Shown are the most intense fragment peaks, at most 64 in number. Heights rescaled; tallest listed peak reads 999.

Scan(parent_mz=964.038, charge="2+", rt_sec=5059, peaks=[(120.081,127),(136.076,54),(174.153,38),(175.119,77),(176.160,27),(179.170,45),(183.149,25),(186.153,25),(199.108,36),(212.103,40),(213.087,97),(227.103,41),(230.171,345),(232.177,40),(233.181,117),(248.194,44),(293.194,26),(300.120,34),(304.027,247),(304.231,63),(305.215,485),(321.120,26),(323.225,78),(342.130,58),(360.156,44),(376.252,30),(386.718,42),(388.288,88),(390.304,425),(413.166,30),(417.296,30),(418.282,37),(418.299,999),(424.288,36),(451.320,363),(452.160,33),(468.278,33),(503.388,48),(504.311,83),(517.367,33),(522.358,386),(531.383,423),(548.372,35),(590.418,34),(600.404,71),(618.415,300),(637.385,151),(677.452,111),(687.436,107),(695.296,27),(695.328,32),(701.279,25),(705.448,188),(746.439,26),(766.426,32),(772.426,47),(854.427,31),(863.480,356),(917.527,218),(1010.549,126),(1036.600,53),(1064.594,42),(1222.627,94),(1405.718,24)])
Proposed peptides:
* (tmtpro)-LLSSPDFPEDAK(tmtpro) (0.99)
Cleavages seen: 10 of 11; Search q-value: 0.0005; Species: Rattus norvegicus; Observed mass: 1926.061 Da; Termini: one end was not made by the enzyme; Order taken from the database: P5-D6
Peak annotations: 120.081 = imm. F | 199.108 = internal PE-CO | 213.087 = internal PD | 227.103 = internal PE | 300.120 = internal SPD | 305.215 = tag ion | 342.130 = internal PED | 360.156 = internal PDF | 390.304 = a(1) | 413.166 = internal PEDA | 418.299 = b(1) | 451.320 = y(1) | 503.388 = a(2) | 522.358 = y(2) | 531.383 = b(2) | 590.418 = a(3) | 600.404 = b(3)-H2O | 618.415 = b(3) | 637.385 = y(3) | 677.452 = a(4) | 687.436 = b(4)-H2O | 701.279 = internal PDFPED | 705.448 = b(4) | 766.426 = y(4) | 863.480 = y(5) | 917.527 = b(6) | 1010.549 = y(6) | 1036.600 = a(7) | 1064.594 = b(7) | 1222.627 = y(8) | 1405.718 = b(10)

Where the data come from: The sample was sourced from Rattus norvegicus. Recorded for this sample: strain: Wistar (RjHan:WI), male; material: liver; fraction: 1. Proteins were cut into peptides with trypsin. Fragmentation was carried out by HCD, with Q Exactive HF as the instrument.